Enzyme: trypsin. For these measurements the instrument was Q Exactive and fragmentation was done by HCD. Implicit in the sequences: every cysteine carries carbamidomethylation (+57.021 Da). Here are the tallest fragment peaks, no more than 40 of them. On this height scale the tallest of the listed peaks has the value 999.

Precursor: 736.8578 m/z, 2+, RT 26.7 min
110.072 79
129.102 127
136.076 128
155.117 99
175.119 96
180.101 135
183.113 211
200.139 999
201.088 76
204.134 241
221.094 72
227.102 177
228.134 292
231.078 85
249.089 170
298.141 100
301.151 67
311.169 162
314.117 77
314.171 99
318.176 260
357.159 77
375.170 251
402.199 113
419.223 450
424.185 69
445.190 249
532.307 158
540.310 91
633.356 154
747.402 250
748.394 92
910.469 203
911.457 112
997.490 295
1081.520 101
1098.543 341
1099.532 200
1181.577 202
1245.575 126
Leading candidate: NLM[Oxidation]TSYNTLTNGK
Confidence: near certain, 99%
Not ruled out: none in contention
Modified residues: oxidation on M3; Formula: C61H101N17O23S; Monoisotopic mass: 1471.6977 Da; Mass error: +2.3 ppm; Matched intensity: 73%; Backbone bonds with an ion: 10 of 12; Neutral mass: 1471.701 Da; Order not shown by the fragments: N1-L2, G12-K13
Interpreted peaks: y2 +GK = 204.134, y3 +N = 318.176, y4 +T = 419.223, y5 +L = 532.307, y6 +T = 633.356, y7 +N = 747.402, y8 +Y = 910.469, y9 +S = 997.490, y10 +T = 1098.543, y11 +M[Oxidation] = 1245.575, b2 +NL = 228.134, b3 +M[Oxidation] = 375.170, y1-H2O = 129.102, y3-NH3 = 301.151, y4-NH3 = 402.199, y10-NH3 = 1081.520, y11-CH4SO = 1181.577, b3-CH4SO = 311.169, b3-H2O = 357.159, a2 = 200.139, int(M[Oxidation]T-CO) = 221.094, int(M[Oxidation]T-H2O) = 231.078, int(M[Oxidation]T) = 249.089, imm(Y) = 136.076